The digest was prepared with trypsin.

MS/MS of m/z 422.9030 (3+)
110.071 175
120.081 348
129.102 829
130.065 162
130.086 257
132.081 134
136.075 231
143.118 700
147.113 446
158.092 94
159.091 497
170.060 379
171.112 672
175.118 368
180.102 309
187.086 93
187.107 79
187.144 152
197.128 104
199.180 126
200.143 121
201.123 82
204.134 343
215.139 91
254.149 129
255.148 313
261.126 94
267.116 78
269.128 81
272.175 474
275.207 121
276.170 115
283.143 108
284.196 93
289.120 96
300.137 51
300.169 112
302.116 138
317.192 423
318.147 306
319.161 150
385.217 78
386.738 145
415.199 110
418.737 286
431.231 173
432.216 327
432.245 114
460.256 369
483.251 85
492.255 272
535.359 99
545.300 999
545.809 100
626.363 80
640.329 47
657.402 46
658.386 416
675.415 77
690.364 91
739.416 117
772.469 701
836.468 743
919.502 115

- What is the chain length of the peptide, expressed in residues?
  The peptide is 11 residues long.

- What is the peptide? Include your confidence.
  - IGIM(ox)PGM(ox)IFKK, confident

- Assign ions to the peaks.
  * 120.081 = imm(F)
* 129.102 = y1-H2O
* 130.086 = y1-NH3
* 143.118 = a2
* 147.113 = y1
* 171.112 = b2
* 275.207 = y2
* 284.196 = b3
* 302.116 = M(ox)PG internal
* 318.147 = GIM(ox) internal
* 386.738 = y7-CH4SO^2
* 415.199 = GIM(ox)P internal
* 418.737 = y7^2
* 431.231 = b4
* 460.256 = y8-CH4SO^2
* 492.255 = y8^2
* 535.359 = y4
* 675.415 = y6-CH4SO
* 690.364 = PGM(ox)IFK internal
* 739.416 = y6
* 772.469 = y7-CH4SO
* 836.468 = y7
* 919.502 = y8-CH4SO

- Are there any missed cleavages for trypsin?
  The missed-cleavage count is 1, with no cut after K10.

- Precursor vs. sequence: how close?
  Calculation gives m/z 422.9031, hence an error of -0.3 ppm.

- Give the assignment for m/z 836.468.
  The annotation at m/z 836.468 is y7, which stands for the last 7 residues (PGMIFKK), charge 1+.

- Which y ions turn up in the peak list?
  y1, y2, y4, y6, y7 and y8.